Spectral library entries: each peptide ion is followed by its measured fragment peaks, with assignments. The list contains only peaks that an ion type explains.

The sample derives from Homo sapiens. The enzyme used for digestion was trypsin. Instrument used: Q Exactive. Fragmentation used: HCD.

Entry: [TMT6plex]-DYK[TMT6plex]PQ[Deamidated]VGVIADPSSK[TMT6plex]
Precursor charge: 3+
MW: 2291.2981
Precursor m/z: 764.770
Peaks
136.076=21 (imm. Y),
230.170=100 (whole tag),
345.197=12 (b1),
376.275=31 (y1),
433.262=9 (b3++),
463.307=10 (y2),
546.310=22 (b5++),
550.340=9 (y3),
595.844=7 (b6++),
624.355=33 (b7++),
629.381=4 (y4-H2O),
647.392=59 (y4),
673.889=20 (b8++),
730.435=4 (b9++),
762.419=5 (y5),
823.464=11 (b11++),
833.454=6 (y6),
865.515=3 (b3)
Posterior probability: 95%